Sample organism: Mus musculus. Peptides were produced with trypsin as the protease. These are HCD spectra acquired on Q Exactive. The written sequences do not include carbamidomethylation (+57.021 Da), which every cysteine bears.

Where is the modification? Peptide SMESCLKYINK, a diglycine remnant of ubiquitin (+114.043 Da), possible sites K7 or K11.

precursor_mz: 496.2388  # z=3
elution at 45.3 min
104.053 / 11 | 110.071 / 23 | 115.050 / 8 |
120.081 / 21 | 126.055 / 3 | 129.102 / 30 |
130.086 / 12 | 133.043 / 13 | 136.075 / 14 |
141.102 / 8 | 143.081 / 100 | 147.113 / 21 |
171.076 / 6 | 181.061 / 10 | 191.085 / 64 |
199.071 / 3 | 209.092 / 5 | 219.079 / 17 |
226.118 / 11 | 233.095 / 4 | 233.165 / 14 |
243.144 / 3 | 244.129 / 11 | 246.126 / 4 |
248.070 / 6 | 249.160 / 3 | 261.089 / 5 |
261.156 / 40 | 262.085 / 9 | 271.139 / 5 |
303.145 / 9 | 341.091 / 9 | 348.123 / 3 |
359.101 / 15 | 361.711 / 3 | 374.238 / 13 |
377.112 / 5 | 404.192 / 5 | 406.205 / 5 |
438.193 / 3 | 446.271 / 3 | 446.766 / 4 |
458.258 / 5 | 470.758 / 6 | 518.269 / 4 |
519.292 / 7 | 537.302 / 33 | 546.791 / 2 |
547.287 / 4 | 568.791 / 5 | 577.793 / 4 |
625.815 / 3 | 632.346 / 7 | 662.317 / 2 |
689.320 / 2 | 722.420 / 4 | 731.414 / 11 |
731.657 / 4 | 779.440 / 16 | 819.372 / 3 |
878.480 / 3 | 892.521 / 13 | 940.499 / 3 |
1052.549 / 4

When tested against y1 at 147.113, y3 at 374.238 and y4 at 537.302, the placement at K7 holds and the placement at K11 does not. The answer is K7, corresponding to SMESCLK(gg)YINK.

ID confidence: very strong
Peak annotations: Imm-M (104.053) | y1-H2O (129.102) | y1-NH3 (130.086) | Imm-C(cam) (133.043) | Imm-Y (136.075) | y1 (147.113) | a2 (191.085) | b2 (219.079) | y2-H2O (243.144) | y2-NH3 (244.129) | y2 (261.156) | b3 (348.123) | int(ESC-H2O) (359.101) | y3 (374.238) | int(ESC) (377.112) | y6(2+) (446.766) | y7-NH3(2+) (518.269) | y4-H2O (519.292) | y4 (537.302) | y9-H2O(2+) (625.815) | y5 (779.440) | y6 (892.521) | y7 (1052.549)